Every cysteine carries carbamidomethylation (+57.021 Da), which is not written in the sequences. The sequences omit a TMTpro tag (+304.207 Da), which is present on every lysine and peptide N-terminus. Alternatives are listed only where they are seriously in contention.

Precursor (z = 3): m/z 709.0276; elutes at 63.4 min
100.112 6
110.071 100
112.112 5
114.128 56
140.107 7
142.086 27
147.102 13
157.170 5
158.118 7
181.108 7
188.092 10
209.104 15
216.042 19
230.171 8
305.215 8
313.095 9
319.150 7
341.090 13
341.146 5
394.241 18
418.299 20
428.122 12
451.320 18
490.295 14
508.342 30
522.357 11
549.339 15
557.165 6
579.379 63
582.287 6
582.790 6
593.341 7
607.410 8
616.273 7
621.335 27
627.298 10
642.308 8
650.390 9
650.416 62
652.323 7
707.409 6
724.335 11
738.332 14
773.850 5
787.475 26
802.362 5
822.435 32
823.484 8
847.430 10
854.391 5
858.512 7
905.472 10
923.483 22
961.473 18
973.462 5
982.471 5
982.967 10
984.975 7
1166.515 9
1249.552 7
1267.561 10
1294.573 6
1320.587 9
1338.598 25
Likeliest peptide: LMTGDTY[+79.9663]TAHAGAK (very high, 99%)
Elemental formula: C77[13C]14H148N19[15N]4O30PS
Precursor mass error: +1.8 ppm
Share of listed intensity explained: 58%
Bond coverage: 13 of 13
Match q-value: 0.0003
Stretches of unproven order: none
Interpreted peaks: 110.071 imm. H | 181.108 internal-AH-CO | 209.104 internal-AH | 216.042 imm. Y(ph) | 305.215 cleaved tag | 394.241 y5(2+) | 418.299 b1 | 451.320 y1 | 522.357 y2 | 549.339 b2 | 579.379 y3 | 650.390 b3 | 650.416 y4 | 652.323 y9(2+) | 707.409 b4 | 738.332 b10(2+) | 773.850 b11(2+) | 787.475 y5 | 802.362 b12(2+) | 822.435 b5 | 854.391 y13(2+) | 858.512 y6 | 905.472 b6-H2O | 923.483 b6 | 1166.515 b7 | 1249.552 b8-H2O | 1267.561 b8 | 1320.587 b9-H2O | 1338.598 b9

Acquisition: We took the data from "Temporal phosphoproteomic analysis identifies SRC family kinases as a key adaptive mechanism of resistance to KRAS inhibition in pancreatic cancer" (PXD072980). Taxon: Homo sapiens. Sample details: strain: SW1990; material: pancreatic cancer cells. Proteolysis: trypsin. Acquisition details: instrument Orbitrap Exploris 480, fragmentation HCD.